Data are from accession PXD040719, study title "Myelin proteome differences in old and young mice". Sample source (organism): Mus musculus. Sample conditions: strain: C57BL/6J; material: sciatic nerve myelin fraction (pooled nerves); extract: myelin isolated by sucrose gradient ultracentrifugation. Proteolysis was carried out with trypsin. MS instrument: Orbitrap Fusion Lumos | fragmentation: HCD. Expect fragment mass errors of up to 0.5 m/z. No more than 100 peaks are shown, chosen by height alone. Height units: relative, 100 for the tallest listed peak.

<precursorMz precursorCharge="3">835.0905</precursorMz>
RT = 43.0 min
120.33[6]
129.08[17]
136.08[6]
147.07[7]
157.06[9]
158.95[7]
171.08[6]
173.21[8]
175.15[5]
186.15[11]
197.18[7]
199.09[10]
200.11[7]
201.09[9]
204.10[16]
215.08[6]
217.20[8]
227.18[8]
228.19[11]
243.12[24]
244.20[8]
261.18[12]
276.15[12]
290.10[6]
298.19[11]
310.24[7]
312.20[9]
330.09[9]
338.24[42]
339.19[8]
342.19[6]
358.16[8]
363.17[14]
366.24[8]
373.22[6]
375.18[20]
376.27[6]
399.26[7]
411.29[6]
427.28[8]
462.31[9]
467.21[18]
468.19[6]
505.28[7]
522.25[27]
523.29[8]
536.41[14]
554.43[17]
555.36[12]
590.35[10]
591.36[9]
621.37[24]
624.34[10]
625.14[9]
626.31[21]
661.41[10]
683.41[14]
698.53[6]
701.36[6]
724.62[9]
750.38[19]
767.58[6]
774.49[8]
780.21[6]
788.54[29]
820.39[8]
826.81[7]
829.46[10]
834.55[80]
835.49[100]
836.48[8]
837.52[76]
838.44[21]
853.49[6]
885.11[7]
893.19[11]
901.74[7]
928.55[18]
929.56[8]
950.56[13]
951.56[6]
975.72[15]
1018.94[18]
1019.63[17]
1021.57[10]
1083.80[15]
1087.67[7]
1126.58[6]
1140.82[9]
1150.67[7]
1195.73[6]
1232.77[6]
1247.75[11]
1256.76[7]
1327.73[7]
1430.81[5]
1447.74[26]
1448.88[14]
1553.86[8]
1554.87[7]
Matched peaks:
y7: 837.52
b3: 338.24
y14^2: 788.54
y4: 522.25
y13: 1447.74
y2-H2O: 243.12
y5: 621.37
y7 13C: 838.44
y3: 375.18
y6: 750.38
y18^2: 1018.94
b4: 467.21
b8: 928.55
b5: 554.43
y17^2: 975.72
y19^2: 1083.80
b6-H2O: 683.41
y13 13C: 1448.88
y8: 950.56
y2: 261.18
y11: 1247.75
y9: 1021.57
b7: 829.46
y11^2: 624.34
y13^2: 724.62
b14: 1553.86
y3-NH3: 358.16
y7-NH3: 820.39
b8 13C: 929.56
y4 13C: 523.29
a3: 310.24
a2: 197.18
y10: 1150.67
y4-NH3: 505.28
y1: 147.07
b11: 1256.76
b14 13C: 1554.87
y3 13C: 376.27
b6: 701.36
y8 13C: 951.56
b4 13C: 468.19
y13-NH3: 1430.81
Rank 1: [Gln->pyro-Glu]-QLLESFQVKPCPEAISEVFNNK, high, 99%
Molecular formula: C113H175N27O35S
Theoretical neutral mass: 2502.2465 Da
Intensity explained: 48%
Backbone bonds with an ion: 18 of 21
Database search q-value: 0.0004
Source protein: CD9 antigen (Cd9, P40240)
Protein's organism: Mus musculus
Precursor neutral mass: 2502.250 Da